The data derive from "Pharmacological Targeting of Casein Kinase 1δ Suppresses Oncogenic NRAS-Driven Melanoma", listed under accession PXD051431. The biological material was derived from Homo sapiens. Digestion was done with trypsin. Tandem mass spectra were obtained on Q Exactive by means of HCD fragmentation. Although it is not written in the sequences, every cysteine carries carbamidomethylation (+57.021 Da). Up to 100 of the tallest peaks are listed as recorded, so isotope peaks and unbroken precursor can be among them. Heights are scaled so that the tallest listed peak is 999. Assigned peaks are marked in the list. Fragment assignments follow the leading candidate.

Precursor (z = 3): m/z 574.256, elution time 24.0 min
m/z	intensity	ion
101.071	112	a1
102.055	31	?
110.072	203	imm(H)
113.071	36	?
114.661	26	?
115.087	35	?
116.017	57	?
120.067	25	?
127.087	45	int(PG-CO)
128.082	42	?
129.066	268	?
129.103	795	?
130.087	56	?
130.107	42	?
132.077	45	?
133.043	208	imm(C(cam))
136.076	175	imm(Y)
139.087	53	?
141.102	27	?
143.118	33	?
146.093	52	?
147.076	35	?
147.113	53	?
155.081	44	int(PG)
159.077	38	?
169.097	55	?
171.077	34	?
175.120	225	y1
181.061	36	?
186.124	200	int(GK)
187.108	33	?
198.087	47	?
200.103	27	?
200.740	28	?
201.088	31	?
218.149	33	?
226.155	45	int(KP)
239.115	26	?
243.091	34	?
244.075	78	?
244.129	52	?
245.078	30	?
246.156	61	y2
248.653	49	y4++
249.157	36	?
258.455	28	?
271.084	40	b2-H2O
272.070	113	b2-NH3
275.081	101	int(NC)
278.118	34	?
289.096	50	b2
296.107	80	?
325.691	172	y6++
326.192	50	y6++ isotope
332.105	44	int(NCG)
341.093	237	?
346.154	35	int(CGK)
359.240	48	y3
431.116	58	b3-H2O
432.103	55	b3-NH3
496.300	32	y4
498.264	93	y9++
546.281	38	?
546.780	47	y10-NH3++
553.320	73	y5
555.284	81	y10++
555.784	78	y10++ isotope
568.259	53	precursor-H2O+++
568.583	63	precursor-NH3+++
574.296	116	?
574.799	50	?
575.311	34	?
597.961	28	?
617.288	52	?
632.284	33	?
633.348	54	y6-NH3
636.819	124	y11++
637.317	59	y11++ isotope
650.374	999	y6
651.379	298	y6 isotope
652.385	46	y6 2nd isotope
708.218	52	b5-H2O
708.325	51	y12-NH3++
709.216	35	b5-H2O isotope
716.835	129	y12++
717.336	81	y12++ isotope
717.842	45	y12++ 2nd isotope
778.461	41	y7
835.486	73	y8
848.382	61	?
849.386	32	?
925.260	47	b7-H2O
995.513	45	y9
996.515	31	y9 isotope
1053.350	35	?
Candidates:
  QCCYNCGKPGHLAR - 99%
Modified residues: only the fixed ones
Bond coverage: 12 of 13
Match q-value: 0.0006
Source protein: CCHC-type zinc finger nucleic acid binding protein (CNBP, P62633)
Location: 96-109
Organism: Homo sapiens
Precursor neutral mass: 1719.746 Da
Termini: one end was not made by the enzyme
Residues the ladder does not order: Q1-C2